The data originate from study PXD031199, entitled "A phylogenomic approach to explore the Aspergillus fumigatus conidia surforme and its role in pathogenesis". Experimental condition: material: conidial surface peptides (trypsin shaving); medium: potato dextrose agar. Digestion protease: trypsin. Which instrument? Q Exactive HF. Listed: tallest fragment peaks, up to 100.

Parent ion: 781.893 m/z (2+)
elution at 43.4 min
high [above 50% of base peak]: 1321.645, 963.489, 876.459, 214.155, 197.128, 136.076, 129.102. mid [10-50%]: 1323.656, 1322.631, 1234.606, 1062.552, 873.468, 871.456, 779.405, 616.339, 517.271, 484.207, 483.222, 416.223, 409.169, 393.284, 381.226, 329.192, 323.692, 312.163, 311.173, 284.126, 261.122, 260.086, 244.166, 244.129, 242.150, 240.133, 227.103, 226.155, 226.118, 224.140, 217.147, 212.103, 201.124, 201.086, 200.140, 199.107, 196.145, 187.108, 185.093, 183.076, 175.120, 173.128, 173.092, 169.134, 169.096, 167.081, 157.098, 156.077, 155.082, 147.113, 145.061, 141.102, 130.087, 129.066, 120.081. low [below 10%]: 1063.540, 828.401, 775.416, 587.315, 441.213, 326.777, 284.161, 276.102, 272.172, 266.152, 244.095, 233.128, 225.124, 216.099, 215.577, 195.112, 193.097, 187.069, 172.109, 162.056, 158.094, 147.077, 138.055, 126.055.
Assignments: 136.076 imm. Y, 158.094 y1-NH3+, 175.120 y1+, 214.155 a2+, 224.140 b2-H2O+, 225.124 b2-NH3+, 242.150 b2+, 260.086 int. SGD, 266.152 int. VSP-H2O, 284.161 int. VSP, 311.173 b3-H2O+, 312.163 y3-NH3+, 329.192 y3+, 416.223 y4+, 483.222 b5-H2O+, 484.207 b5-NH3+, 517.271 y5+, 616.339 y6+, 779.405 y7+, 876.459 y8+, 963.489 y9+, 1062.552 y10+, 1234.606 b12+, 1321.645 y13+
Candidate sequences: {"QISGDVSPYVTSPGR": "secure"}
Modifications: none
Chemical formula: C67H107N19O24
Calculated monoisotopic mass: 1561.7736 Da
Intensity explained: 40%
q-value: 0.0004
From protein: Spindle poison sensitivity protein Scp3, putative (AFUA_3G05570, Q4WWE7)
Residues whose order the peaks leave open: Q1-I2, S3-D5, P13-G14